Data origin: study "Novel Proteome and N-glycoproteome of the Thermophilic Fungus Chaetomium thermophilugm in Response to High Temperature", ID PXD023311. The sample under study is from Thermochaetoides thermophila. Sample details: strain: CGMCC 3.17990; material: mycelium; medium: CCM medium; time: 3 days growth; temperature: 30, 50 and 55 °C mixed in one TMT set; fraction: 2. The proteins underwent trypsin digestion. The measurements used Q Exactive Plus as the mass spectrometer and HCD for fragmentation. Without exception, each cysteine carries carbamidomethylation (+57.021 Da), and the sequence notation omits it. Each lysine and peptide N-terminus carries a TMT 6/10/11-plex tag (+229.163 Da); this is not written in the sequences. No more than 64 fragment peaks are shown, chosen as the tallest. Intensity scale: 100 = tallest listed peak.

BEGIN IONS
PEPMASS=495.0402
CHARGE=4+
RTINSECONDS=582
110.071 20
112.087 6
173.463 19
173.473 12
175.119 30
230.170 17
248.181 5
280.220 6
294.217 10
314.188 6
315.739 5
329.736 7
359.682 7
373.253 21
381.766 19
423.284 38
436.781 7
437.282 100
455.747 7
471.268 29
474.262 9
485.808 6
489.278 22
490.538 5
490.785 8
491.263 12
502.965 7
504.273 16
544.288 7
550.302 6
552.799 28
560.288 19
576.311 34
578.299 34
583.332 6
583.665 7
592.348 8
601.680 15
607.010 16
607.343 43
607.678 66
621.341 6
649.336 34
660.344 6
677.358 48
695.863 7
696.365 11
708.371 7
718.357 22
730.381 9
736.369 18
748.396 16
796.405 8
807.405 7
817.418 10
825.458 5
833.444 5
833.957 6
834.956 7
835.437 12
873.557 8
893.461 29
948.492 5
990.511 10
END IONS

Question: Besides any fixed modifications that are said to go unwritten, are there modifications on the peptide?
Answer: No, none to report.

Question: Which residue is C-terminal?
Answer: It is arginine (R).

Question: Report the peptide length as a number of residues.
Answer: It has 14 residues.

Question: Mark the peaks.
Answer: y1 at 175.119, y4 at 471.268, y5^2+ at 314.188, y8^2+ at 455.747, y9^2+ at 504.273, y10^2+ at 552.799, y12^2+ at 660.344, y13^2+ at 695.863, b1^2+ at 294.217, b2^2+ at 329.736, b3^2+ at 373.253, b4 at 873.557, b4^2+ at 437.282, b5^2+ at 485.808, b10^3+ at 502.965, b13^3+ at 601.680, y7-17 at 796.405, y8-17 at 893.461, y9-17 at 990.511, y10-17^2+ at 544.288, parent-18^4+ at 490.538, parent-17^4+ at 490.785, imm(R-17) at 112.087, intact tag at 230.170, y13^2+ iso1 at 696.365

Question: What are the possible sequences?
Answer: KASQPPPGERPAQR
Certainty: 99%

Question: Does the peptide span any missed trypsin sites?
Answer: The sequence shows 1: after K1.